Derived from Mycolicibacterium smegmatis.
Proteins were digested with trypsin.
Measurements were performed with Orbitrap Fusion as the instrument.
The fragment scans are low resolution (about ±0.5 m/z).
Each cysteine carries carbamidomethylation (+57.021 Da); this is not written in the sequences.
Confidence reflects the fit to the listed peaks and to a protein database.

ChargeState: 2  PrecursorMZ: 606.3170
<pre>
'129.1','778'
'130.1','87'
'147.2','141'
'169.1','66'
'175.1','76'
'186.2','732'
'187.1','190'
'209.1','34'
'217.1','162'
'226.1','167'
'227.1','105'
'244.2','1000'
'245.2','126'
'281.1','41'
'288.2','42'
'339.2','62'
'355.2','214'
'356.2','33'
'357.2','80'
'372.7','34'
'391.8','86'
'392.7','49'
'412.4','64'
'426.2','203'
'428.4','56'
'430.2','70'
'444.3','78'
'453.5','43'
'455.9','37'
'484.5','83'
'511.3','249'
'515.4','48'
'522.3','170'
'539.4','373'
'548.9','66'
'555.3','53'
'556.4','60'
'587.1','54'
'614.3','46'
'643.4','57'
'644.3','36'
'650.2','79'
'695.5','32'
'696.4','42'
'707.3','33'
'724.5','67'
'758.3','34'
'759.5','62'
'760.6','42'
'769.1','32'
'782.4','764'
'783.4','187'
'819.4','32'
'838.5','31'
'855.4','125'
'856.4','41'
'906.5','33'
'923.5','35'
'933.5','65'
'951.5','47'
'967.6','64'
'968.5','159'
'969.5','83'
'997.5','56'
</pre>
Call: N[Deamidated]EGKPEQALPK (confidence 0.99)
Modifications: deamidation on N1
Molecular formula: C52H86N14O19
Theoretical neutral mass: 1210.6194 Da
Matched intensity: 58%
Cleavages seen: 9 of 10
Organism: Mycolicibacterium smegmatis
Precursor neutral mass: 1210.619 Da
Peak annotations:
<pre>
'129.1','778' = y(1)-H2O
'130.1','87' = ?
'147.2','141' = y(1)
'169.1','66' = ?
'175.1','76' = ?
'186.2','732' = ?
'187.1','190' = ?
'209.1','34' = ?
'217.1','162' = a(2)
'226.1','167' = y(2)-H2O
'227.1','105' = ?
'244.2','1000' = y(2)
'245.2','126' = b(2)
'281.1','41' = ?
'288.2','42' = ?
'339.2','62' = y(3)-H2O
'355.2','214' = ?
'356.2','33' = ?
'357.2','80' = y(3)
'372.7','34' = ?
'391.8','86' = y(7)++
'392.7','49' = ?
'412.4','64' = ?
'426.2','203' = ?
'428.4','56' = y(4)
'430.2','70' = b(4)
'444.3','78' = ?
'453.5','43' = ?
'455.9','37' = y(8)++
'484.5','83' = y(9)++
'511.3','249' = ?
'515.4','48' = ?
'522.3','170' = ?
'539.4','373' = y(5)-NH3
'548.9','66' = y(10)++
'555.3','53' = ?
'556.4','60' = y(5)
'587.1','54' = ?
'614.3','46' = ?
'643.4','57' = ?
'644.3','36' = ?
'650.2','79' = ?
'695.5','32' = ?
'696.4','42' = ?
'707.3','33' = ?
'724.5','67' = ?
'758.3','34' = ?
'759.5','62' = ?
'760.6','42' = ?
'769.1','32' = ?
'782.4','764' = y(7)
'783.4','187' = y(7) isotope
'819.4','32' = ?
'838.5','31' = b(8)-NH3
'855.4','125' = b(8)
'856.4','41' = b(8) isotope
'906.5','33' = ?
'923.5','35' = ?
'933.5','65' = ?
'951.5','47' = b(9)-NH3
'967.6','64' = y(9)
'968.5','159' = b(9)
'969.5','83' = b(9) isotope
'997.5','56' = ?
</pre>